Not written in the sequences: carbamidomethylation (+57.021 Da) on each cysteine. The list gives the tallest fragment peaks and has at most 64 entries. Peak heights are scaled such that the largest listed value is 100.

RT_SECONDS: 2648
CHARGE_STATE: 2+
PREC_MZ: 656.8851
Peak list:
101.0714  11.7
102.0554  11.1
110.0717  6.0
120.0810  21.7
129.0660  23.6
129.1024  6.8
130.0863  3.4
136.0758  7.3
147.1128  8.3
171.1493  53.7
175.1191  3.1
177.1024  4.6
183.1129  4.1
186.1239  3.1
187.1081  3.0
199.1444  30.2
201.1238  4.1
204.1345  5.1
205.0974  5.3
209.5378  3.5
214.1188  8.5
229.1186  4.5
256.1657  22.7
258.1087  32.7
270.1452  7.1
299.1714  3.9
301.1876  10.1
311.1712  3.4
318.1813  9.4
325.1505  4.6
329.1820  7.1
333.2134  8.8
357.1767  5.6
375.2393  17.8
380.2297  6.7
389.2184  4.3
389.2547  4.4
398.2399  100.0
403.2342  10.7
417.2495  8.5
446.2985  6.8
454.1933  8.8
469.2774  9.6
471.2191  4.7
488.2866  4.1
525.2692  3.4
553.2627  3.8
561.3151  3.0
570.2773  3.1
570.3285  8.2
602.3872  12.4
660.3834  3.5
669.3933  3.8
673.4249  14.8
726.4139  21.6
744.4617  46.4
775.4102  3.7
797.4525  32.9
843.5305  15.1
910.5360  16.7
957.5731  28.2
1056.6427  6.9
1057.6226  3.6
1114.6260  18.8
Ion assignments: 101.0714 -> a1, 129.1024 -> y1-H2O, 130.0863 -> y1-NH3, 136.0758 -> imm Y, 147.1128 -> y1, 186.1239 -> y2-H2O, 187.1081 -> y2-NH3, 204.1345 -> y2, 318.1813 -> y4, 398.2399 -> y9^2, 744.4617 -> b6
Best candidate: QILYLLGPPGGGK
Assignment confidence: 85%
Chemical formula: C62H101N15O16 | Mass error: +0.4 ppm | Share of listed intensity explained: 26% | Bonds covered: 5 of 12 | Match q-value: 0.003 | From protein: Serine protein kinase (prkA, Q0K3C7) | Residues: 104-116 | Organism: Cupriavidus necator
Probably mixed in: GAEVNVAAGVLSVK/2 at m/z 657.37, with 129.0660 -> b2, 258.1087 -> b3, 333.2134 -> y3, 357.1767 -> b4, 446.2985 -> y4, 471.2191 -> b5, 602.3872 -> y6, 673.4249 -> y7, 843.5305 -> y9, 957.5731 -> y10, 1056.6427 -> y11

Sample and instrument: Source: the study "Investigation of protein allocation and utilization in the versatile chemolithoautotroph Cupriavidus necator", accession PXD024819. The sample was prepared from Cupriavidus necator H16. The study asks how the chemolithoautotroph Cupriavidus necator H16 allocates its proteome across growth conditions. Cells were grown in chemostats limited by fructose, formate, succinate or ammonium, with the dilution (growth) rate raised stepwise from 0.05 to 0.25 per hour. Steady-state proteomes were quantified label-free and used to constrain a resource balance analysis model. Sample conditions: strain: H16 (DSM 428); genome: GCA_000009285.2; material: whole cells; setting: chemostat steady state; medium: minimal medium, ammonium limitation (fructose carbon source); dilution rate: 0.20 per hour. The proteins had been digested by trypsin. The instrument in this experiment was Q Exactive HF; ions were fragmented by HCD.